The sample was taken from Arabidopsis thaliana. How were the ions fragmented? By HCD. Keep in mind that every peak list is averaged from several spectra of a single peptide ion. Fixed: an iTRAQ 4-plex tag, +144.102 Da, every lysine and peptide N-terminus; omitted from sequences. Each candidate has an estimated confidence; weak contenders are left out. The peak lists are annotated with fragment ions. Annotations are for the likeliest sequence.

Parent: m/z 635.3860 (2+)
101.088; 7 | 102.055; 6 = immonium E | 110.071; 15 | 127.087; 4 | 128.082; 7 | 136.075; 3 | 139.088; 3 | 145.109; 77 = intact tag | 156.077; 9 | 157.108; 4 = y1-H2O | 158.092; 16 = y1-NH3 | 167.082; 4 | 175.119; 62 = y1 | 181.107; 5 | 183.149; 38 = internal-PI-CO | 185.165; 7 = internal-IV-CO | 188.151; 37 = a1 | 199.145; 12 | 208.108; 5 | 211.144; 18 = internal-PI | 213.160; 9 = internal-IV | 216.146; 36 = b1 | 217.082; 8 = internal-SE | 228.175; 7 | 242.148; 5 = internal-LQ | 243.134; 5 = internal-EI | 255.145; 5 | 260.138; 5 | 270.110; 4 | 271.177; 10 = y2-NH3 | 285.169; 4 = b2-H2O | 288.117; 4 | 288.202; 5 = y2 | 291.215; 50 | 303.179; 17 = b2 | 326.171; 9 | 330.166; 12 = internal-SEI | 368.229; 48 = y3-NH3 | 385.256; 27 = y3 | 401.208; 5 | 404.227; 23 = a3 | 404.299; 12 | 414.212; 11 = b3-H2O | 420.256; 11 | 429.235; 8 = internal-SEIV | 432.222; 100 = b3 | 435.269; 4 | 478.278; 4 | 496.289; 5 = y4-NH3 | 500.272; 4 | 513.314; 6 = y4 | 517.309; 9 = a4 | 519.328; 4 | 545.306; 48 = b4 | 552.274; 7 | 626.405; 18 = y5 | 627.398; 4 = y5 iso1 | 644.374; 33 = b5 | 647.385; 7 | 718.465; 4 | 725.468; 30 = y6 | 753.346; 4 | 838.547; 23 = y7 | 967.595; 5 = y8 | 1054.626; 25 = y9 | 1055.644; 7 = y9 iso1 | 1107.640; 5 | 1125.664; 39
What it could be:
* ASEIVLQPIR [secure]
Modifications: only the fixed ones | Theoretical neutral mass: 1268.7574 Da | Matched intensity: 75% | Bonds covered: 9 of 9 | Protein's organism: Arabidopsis thaliana | Residues the ladder does not order: none